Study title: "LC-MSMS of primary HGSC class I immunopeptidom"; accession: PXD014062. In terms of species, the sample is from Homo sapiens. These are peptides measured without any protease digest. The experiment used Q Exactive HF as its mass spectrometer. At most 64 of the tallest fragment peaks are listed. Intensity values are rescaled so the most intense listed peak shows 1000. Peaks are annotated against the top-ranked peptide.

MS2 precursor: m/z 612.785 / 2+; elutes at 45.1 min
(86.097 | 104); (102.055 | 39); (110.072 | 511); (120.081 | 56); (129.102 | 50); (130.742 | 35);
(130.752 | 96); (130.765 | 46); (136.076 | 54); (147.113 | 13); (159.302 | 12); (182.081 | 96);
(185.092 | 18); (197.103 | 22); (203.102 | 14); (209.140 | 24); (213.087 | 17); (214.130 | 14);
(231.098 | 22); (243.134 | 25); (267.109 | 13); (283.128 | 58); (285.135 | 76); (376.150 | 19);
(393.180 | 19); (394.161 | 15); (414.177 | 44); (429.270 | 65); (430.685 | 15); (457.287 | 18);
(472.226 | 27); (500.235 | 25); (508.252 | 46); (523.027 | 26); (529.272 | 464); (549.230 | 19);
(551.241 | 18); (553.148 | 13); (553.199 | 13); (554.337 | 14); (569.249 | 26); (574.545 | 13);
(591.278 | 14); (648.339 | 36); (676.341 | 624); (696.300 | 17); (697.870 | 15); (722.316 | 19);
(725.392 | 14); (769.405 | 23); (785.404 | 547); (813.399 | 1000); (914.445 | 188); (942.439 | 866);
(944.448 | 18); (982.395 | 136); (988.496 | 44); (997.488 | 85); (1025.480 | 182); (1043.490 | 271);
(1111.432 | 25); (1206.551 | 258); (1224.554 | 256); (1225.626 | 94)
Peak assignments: 182.081: y1 +Y, 283.128: y2 +T, 549.230: y4 +HE, 696.300: y5 +F, 214.130: b2 +GR, 529.272: b5 +ISD, 676.341: b6 +F, 813.399: b7 +H, 942.439: b8 +E, 1043.490: b9 +T, 394.161: y3-H2O, 197.103: b2-NH3, 1025.480: b9-H2O, 785.404: a7, 914.445: a8, 203.102: internal-ET-CO, 213.087: internal-ET-H2O, 231.098: internal-ET, 267.109: internal-HE, 285.135: internal-FH, 414.177: internal-FHE, 86.097: Imm-L/I, 102.055: Imm-E, 110.072: Imm-H, 120.081: Imm-F, 136.076: Imm-Y
ID: GRISDFHETY
Match probability: 0.99
Elemental formula: C54H77N15O18
Bond coverage: 6 of 9
Source protein: BCL-6 corepressor (BCOR, Q6W2J9)
Protein positions: 860-869
Precursor neutral mass: 1223.555 Da